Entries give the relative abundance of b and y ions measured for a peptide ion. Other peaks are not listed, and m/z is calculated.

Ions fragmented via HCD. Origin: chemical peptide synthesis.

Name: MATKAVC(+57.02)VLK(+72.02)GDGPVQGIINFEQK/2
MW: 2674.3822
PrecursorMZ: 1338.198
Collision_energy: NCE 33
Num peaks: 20
147.113 7 y1
275.171 28 y2
404.214 22 y3
432.228 2 b4
551.282 33 y4
665.325 100 y5
778.409 68 y6
891.493 9 y7
948.515 57 y8
957.520 17 y17(2+)
1076.573 26 y9
1087.070 6 y19(2+)
1175.642 2 y10
1272.695 25 y11
1329.716 72 y12
1444.743 17 y13
1501.765 82 y14
1701.881 21 y15
1814.965 14 y16
1914.033 3 y17

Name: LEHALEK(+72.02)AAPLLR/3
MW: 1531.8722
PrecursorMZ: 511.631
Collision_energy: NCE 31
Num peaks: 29
144.605 1 y2(2+)
175.119 17 y1
243.134 2 b2
249.674 28 y4(2+)
285.192 3 y5(2+)
288.203 6 y2
320.711 1 y6(2+)
347.182 1 b6(2+)
380.193 7 b3
401.287 9 y3
420.769 2 y7(2+)
447.240 16 b7(2+)
451.230 15 b4
482.759 7 b8(2+)
498.340 100 y4
518.277 1 b9(2+)
564.314 12 b5
569.377 30 y5
623.346 1 b11(2+)
640.414 30 y6
645.880 1 y11(2+)
693.357 17 b6
840.530 1 y7
893.473 11 b7
964.510 10 b8
969.573 1 y8
1035.547 1 b9
1082.657 1 y9
1153.694 1 y10

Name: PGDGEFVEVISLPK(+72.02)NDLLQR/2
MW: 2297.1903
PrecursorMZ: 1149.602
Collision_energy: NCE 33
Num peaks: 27
155.081 2 b2
175.119 9 y1
270.108 19 b3
303.178 3 y2
327.130 10 b4
416.262 3 y3
456.173 33 b5
529.346 23 y4
603.241 27 b6
644.373 4 y5
702.309 20 b7
758.416 4 y6
831.352 34 b8
930.420 25 b9
958.532 3 y7
1043.504 8 b10
1055.584 100 y8
1130.536 3 b11
1168.668 20 y9
1243.620 1 b12
1255.700 78 y10
1368.785 54 y11
1467.853 31 y12
1596.896 42 y13
1695.964 16 y14
1843.032 10 y15
1972.075 1 y16

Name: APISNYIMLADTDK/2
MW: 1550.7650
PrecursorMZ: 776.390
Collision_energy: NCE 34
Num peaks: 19
147.113 33 y1
169.097 100 b2
262.140 19 y2
282.181 15 b3
363.187 28 y3
369.213 12 b4
478.214 26 y4
483.256 9 b5
535.265 7 y9(2+)
549.251 55 y5
662.336 32 y6
740.871 8 y13(2+)
759.404 21 b7
793.376 53 y7
906.460 51 y8
1069.523 38 y9
1183.566 22 y10
1270.598 92 y11
1383.682 31 y12

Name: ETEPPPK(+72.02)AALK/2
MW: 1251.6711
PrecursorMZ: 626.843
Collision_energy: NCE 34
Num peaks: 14
147.113 24 y1
231.098 16 b2
260.197 10 y2
331.234 3 y3
350.224 7 y6(2+)
360.140 2 b3
398.750 61 y7(2+)
402.271 7 y4
447.276 100 y8(2+)
602.387 4 y5
699.440 50 y6
796.493 87 y7
893.545 98 y8
1022.588 5 y9

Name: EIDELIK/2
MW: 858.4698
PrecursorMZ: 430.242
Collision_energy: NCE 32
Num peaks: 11
147.113 77 y1
243.134 9 b2
260.197 42 y2
309.179 1 y5(2+)
358.161 36 b3
365.721 3 y6(2+)
373.281 29 y3
487.203 1 b4
502.324 21 y4
617.350 100 y5
730.435 5 y6

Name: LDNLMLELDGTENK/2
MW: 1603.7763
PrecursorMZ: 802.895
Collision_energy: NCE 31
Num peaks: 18
147.113 44 y1
229.118 43 b2
261.156 11 y2
343.161 100 b3
390.198 3 y3
453.214 3 y8(2+)
456.245 52 b4
491.246 10 y4
548.267 43 y5
587.286 14 b5
663.294 22 y6
700.370 5 b6
776.378 32 y7
829.412 6 b7
905.421 20 y8
1018.505 30 y9
1057.523 1 b9
1149.546 8 y10

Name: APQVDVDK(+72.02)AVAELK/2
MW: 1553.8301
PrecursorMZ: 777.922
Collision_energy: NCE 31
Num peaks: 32
147.113 45 y1
169.097 57 b2
260.197 59 y2
297.156 48 b3
389.239 20 y3
396.224 39 b4
415.753 2 y7(2+)
460.277 52 y4
463.235 8 b8(2+)
498.753 7 b9(2+)
511.251 25 b5
522.800 2 y9(2+)
548.288 2 b10(2+)
559.345 28 y5
583.806 3 b11(2+)
610.320 9 b6
629.848 5 y11(2+)
630.382 28 y6
693.877 1 y12(2+)
725.346 12 b7
742.404 100 y13(2+)
830.498 29 y7
925.463 13 b8
945.525 43 y8
996.500 13 b9
1044.594 38 y9
1095.568 8 b10
1159.620 97 y10
1166.605 3 b11
1258.689 73 y11
1295.648 3 b12
1386.747 27 y12

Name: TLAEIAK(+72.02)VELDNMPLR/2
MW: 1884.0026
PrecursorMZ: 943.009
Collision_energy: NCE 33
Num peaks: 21
175.119 23 y1
215.139 45 b2
286.176 27 b3
288.203 4 y2
385.256 28 y3
415.219 39 b4
516.296 11 y4
528.303 6 b5
599.340 6 b6
630.339 44 y5
745.366 20 y6
799.456 4 b7
858.450 32 y7
898.524 3 b8
987.493 78 y8
1086.561 91 y9
1286.677 63 y10
1357.714 100 y11
1470.798 26 y12
1599.841 14 y13
1670.878 9 y14